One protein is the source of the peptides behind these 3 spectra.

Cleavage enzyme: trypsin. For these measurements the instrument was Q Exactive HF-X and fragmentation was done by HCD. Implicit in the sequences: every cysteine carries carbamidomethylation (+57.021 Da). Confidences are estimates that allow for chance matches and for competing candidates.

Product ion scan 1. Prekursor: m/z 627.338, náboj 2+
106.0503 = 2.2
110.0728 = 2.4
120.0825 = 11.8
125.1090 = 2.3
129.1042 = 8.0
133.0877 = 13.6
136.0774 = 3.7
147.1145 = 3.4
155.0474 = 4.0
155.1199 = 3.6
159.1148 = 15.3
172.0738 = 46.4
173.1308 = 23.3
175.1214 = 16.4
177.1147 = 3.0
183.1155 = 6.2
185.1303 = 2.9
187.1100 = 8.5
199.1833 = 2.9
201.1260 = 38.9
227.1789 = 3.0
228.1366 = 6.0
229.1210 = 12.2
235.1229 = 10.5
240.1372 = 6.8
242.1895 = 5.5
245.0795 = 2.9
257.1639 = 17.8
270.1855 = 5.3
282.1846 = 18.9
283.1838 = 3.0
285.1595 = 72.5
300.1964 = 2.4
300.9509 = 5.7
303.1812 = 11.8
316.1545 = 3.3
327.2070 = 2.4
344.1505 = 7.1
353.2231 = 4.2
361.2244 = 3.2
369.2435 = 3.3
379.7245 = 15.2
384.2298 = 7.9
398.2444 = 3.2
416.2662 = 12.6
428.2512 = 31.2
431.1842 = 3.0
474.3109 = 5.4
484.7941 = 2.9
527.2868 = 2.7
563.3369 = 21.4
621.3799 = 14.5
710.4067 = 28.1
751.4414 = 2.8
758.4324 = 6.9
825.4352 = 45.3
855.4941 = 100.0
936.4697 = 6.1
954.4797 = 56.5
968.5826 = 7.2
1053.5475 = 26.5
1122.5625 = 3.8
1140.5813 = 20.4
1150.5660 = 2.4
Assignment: LSVEDFFIQR
Confidence: 0.99
What each peak is: 175.1214 (y1) | 303.1812 (y2) | 416.2662 (y3) | 563.3369 (y4) | 710.4067 (y5) | 825.4352 (y6) | 954.4797 (y7) | 1053.5475 (y8) | 1140.5813 (y9) | 201.1260 (b2) | 300.1964 (b3) | 936.4697 (y7-18) | 1122.5625 (y9-18) | 183.1155 (b2-18) | 282.1846 (b3-18) | 173.1308 (a2) | 159.1148 (internal SV-28) | 187.1100 (internal SV) | 229.1210 (internal VE) | 245.0795 (internal ED) | 316.1545 (internal SVE) | 344.1505 (internal VED) | 431.1842 (internal SVED) | 120.0825 (F immonium)

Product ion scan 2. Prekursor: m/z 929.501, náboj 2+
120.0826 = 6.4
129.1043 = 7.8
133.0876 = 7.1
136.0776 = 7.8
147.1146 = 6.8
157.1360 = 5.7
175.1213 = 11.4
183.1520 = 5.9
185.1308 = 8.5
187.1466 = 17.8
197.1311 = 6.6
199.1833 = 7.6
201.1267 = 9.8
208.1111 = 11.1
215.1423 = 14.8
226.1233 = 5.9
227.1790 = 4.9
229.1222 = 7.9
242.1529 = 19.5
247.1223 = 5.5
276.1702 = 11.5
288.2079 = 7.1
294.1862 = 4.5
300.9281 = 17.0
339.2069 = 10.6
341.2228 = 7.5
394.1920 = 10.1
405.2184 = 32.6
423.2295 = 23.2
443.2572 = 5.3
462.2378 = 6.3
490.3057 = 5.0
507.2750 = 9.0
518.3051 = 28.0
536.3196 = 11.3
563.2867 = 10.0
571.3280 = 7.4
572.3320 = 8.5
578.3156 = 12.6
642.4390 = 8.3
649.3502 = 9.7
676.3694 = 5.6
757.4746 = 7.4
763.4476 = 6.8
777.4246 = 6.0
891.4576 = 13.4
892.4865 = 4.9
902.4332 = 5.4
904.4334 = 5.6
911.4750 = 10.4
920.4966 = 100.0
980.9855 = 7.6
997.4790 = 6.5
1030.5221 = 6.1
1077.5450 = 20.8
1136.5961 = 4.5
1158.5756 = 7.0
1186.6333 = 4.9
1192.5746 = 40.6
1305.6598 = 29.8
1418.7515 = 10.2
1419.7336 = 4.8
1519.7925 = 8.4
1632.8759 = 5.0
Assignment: QPITLIDWNTLTGETR
Confidence: 0.99
What each peak is: 175.1213 (y1) | 276.1702 (y2) | 405.2184 (y3) | 462.2378 (y4) | 563.2867 (y5) | 676.3694 (y6) | 777.4246 (y7) | 891.4576 (y8) | 1077.5450 (y9) | 1192.5746 (y10) | 1305.6598 (y11) | 1418.7515 (y12) | 1519.7925 (y13) | 1632.8759 (y14) | 226.1233 (b2) | 339.2069 (b3) | 208.1111 (b2-18) | 423.2295 (b4-17) | 536.3196 (b5-17) | 763.4476 (b7-18) | 920.4966 (precursor-18^2) | 187.1466 (internal IT-28) | 197.1311 (internal IT-18) | 199.1833 (internal LI-28) | 201.1267 (internal ID-28) | 215.1423 (internal IT) | 227.1790 (internal LI) | 229.1222 (internal ID) | 443.2572 (internal TLID)

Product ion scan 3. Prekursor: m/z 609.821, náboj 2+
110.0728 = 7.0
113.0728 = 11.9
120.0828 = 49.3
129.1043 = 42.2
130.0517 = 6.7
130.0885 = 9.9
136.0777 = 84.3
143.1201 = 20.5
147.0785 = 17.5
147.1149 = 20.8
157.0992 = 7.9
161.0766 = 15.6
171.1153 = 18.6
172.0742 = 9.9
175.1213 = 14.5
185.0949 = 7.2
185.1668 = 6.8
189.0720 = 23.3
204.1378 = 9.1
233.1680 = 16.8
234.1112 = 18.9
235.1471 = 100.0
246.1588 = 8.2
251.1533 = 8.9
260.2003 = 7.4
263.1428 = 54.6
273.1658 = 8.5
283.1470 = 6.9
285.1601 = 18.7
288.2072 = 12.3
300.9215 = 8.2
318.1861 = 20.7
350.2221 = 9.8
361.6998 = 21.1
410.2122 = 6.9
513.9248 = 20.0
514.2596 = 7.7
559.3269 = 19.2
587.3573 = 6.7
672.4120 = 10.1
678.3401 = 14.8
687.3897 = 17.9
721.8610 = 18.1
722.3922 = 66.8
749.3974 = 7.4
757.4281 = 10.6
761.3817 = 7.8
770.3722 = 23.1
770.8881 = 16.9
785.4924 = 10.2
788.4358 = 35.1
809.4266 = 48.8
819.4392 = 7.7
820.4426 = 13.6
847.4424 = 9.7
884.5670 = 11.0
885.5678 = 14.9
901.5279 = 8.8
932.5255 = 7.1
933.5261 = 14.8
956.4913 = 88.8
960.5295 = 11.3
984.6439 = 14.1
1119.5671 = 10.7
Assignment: VYFSPSYLSR
Confidence: 0.99
What each peak is: 175.1213 (y1) | 722.3922 (y6) | 361.6998 (y6^2) | 809.4266 (y7) | 956.4913 (y8) | 1119.5671 (y9) | 263.1428 (b2) | 410.2122 (b3) | 235.1471 (a2) | 157.0992 (internal SP-28) | 185.0949 (internal SP) | 120.0828 (F immonium) | 136.0777 (Y immonium)

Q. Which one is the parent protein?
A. HTH araC/xylS-type domain-containing protein (CKN69_03295, A0A7Z8D2A5, Carnobacterium divergens).

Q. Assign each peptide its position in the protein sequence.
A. VYFSPSYLSR (189-198), QPITLIDWNTLTGETR (557-572), LSVEDFFIQR (677-686).

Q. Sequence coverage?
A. Residue count: 36 covered of 779 total (5%).